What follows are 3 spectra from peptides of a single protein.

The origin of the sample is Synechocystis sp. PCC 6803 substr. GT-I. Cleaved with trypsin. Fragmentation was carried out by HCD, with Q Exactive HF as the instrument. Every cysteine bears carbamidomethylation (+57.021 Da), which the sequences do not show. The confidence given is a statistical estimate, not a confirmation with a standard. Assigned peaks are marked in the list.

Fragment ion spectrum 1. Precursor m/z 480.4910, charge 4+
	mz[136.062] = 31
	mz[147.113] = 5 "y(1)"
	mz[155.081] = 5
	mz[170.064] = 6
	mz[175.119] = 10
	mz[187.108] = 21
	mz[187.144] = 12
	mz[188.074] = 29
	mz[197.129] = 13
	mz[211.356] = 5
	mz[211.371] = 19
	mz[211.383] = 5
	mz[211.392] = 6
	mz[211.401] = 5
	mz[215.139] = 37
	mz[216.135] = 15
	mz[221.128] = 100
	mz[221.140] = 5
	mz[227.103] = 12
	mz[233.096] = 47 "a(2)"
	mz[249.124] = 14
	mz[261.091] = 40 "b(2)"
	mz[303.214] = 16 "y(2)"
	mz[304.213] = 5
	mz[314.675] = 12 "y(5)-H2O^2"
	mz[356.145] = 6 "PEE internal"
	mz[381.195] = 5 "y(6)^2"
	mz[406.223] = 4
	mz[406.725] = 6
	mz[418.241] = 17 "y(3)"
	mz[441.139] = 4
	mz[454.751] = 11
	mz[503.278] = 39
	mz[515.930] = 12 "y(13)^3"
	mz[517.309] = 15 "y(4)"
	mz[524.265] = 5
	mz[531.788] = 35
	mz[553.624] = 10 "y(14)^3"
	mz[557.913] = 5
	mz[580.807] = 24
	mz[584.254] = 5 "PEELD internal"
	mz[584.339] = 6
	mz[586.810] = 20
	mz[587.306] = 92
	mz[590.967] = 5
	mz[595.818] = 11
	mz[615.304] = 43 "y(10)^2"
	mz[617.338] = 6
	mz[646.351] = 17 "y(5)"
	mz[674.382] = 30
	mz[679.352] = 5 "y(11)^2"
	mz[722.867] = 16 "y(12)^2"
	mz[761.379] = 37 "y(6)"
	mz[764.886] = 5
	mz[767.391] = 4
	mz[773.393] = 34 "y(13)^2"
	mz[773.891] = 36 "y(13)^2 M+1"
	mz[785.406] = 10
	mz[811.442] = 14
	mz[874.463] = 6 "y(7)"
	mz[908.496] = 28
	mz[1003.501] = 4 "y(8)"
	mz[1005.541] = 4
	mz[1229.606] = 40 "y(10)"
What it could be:
#1 MEITSKPEELDEVDRK	0.99
Probably mixed in: TFQGPPHGITVER/3 at m/z 480.25, with 175.119 -> y(1) | 249.124 -> b(2) | 674.382 -> y(6) | 811.442 -> y(7) | 908.496 -> y(8) | 1005.541 -> y(9)

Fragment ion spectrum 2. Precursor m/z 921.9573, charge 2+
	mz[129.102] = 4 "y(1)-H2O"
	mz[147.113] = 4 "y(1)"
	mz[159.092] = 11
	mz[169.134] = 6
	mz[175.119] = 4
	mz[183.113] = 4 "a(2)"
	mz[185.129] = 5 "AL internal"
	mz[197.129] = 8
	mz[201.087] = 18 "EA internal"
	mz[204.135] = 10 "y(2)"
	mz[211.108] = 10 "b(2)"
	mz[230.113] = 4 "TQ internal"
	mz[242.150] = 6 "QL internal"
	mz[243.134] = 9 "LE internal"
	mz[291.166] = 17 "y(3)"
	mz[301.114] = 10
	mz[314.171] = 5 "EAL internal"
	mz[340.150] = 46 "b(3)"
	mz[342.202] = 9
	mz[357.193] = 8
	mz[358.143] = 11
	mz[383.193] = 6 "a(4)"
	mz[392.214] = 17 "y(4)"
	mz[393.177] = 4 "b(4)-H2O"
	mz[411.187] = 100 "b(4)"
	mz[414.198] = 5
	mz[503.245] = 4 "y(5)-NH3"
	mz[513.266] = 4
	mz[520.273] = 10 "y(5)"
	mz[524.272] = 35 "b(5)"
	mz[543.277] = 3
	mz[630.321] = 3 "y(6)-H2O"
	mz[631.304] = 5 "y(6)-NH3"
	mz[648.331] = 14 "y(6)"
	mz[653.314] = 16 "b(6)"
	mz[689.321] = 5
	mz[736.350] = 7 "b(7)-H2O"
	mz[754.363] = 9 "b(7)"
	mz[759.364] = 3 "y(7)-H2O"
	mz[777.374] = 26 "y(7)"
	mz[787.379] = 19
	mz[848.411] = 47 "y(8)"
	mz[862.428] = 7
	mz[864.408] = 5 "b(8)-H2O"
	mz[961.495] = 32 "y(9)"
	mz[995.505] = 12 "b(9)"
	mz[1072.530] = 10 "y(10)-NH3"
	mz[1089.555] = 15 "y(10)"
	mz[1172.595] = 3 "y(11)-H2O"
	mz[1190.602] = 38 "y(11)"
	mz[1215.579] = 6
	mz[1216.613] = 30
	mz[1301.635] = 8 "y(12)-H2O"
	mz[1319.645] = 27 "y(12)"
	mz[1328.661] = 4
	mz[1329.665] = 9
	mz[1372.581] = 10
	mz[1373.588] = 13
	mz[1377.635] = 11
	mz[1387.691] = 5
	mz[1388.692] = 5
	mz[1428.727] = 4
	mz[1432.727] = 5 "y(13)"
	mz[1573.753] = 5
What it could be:
#1 [Gln->pyro-Glu]-QVEALETQLAEQQTSGK	0.99

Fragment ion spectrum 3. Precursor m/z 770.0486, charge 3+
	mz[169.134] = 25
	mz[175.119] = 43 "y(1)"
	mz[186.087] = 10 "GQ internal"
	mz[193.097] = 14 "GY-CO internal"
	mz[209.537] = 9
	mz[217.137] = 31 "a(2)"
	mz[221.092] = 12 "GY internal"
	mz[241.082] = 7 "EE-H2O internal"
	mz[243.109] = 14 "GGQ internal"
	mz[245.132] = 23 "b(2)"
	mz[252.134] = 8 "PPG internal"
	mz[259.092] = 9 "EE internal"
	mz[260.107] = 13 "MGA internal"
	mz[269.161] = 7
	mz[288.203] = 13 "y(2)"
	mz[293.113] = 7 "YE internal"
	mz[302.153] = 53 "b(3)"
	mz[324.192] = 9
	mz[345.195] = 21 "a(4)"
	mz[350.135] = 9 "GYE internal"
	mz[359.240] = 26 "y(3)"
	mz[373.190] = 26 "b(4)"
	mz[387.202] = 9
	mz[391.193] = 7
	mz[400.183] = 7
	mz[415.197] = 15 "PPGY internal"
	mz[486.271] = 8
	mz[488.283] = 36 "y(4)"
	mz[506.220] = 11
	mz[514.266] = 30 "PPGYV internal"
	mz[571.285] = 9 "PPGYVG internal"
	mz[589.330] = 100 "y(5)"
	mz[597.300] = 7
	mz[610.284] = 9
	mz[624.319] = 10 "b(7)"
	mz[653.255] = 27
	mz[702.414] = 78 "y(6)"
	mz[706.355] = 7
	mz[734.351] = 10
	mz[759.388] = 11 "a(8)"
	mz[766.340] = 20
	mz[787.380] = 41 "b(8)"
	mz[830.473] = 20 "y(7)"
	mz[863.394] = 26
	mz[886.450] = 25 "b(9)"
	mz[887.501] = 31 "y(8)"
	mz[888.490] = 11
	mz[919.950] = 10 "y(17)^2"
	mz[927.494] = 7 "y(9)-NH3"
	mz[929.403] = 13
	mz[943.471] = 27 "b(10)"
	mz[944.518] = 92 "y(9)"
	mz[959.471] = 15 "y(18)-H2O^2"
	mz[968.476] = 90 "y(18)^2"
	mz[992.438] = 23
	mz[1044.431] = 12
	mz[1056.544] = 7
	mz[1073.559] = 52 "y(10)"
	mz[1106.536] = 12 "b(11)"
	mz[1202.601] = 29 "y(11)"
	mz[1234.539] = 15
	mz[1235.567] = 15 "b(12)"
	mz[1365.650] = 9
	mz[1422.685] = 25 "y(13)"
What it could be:
#1 LMGAPPGYVGYEEGGQLTEAIR	0.99

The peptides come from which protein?
Chaperone protein ClpB 2 (clpB2, P74361).

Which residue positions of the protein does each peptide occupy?
MEITSKPEELDEVDRK (405-420), QVEALETQLAEQQTSGK (514-530), LMGAPPGYVGYEEGGQLTEAIR (652-673).

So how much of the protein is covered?
Covered residues: 55/872 (6%).